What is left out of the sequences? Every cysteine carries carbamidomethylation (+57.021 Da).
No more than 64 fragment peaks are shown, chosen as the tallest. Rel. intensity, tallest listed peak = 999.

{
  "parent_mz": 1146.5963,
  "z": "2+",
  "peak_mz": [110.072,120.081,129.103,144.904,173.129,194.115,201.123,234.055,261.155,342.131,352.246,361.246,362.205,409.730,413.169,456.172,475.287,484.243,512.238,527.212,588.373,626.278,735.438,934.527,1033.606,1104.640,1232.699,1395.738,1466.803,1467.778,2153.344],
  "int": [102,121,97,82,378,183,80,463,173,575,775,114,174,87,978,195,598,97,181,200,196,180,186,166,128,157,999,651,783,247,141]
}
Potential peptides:
#1 SINPDEAVAYGAAVQAFILTGGK (very high)
Modified residues: none; Molecular formula: C103H162N26O33; Theoretical neutral mass: 2291.1798 Da; Precursor mass error: -0.7 ppm; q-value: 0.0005; Order not fixed by the main ion series: S1-I2, N3-V8, A9-Y10, G11-A12, Q15-A16, G21-K23
Identified fragments:
ion	m/z
y13	1232.699
internal-PDEA	413.169
y15	1466.803
y5	475.287
internal-PDE	342.131
a2	173.129
y6	588.373
internal-NPDE	456.172
y7	735.438
internal-PDEAV	512.238
y4	362.205
y3	261.155
y9	934.527
y11	1104.640
y10	1033.606
immonium F	120.081
y1-18	129.103
b2	201.123

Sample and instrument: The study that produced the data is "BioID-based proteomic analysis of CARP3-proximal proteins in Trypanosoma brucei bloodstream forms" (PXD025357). Sample from Trypanosoma brucei. Recorded for this sample: material: cells; time: bloodstream form. Protein cleavage by trypsin. Instrument | Q Exactive. Charge deconvolution was applied to those fragments whose charge was readable.